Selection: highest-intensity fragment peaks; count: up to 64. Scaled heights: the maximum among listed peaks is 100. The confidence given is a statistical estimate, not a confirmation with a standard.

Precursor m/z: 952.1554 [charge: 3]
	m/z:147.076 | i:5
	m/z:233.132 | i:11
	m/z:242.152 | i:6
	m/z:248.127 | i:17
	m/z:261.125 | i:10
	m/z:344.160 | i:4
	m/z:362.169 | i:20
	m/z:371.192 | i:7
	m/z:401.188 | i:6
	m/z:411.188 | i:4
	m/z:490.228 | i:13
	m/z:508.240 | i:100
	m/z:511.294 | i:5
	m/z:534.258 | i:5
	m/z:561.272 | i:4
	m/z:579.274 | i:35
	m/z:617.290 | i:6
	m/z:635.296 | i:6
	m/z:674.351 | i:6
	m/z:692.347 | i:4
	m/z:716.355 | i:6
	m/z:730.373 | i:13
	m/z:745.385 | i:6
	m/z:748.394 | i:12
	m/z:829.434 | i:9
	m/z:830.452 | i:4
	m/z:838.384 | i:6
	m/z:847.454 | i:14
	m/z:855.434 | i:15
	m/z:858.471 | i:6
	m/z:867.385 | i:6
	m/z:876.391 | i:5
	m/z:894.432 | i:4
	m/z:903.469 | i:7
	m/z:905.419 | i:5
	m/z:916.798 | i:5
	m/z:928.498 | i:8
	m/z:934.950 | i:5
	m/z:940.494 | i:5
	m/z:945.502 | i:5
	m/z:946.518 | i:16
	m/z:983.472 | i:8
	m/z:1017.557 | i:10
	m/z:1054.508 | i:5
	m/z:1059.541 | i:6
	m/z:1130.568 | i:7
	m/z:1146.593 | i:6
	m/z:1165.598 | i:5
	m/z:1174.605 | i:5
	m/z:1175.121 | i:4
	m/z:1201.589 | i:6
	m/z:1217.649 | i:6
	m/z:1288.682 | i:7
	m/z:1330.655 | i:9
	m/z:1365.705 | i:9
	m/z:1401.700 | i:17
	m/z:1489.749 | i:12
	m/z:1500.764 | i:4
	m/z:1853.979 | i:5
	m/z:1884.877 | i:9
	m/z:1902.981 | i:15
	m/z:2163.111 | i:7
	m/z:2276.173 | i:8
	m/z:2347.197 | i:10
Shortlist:
1. GALEYTIVVAEAANSPATLQYLAPYTGA [very strong, 99%]
Calculated mass: 2853.4436 Da; Precursor error: +0.3 ppm; Intensity explained: 69%; Bond coverage: 20 of 27; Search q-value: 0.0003
Peak identities: 147.08: y2, 248.13: y3, 411.19: y4, 508.24: y5, 579.27: y6, 855.43: y8, 983.47: y9, 1365.71: y13, 242.15: b3, 371.19: b4, 534.26: b5, 635.30: b6, 748.39: b7, 847.45: b8, 946.52: b9, 1017.56: b10, 1146.59: b11, 1217.65: b12, 1288.68: b13, 1489.75: b15, 2163.11: b21, 2276.17: b22, 2347.20: b23, 490.23: y5-H2O, 561.27: y6-H2O, 674.35: y7-H2O, 617.29: b6-H2O, 730.37: b7-H2O, 829.43: b8-H2O, 928.50: b9-H2O, 1853.98: b19-H2O, 261.13: PY internal, 344.16: PYT-H2O internal, 362.17: PYT internal

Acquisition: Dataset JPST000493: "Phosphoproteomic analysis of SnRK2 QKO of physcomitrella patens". Recorded for this sample: organism: Physcomitrella patens. Cleavage enzyme: trypsin. MS instrument: TripleTOF 5600.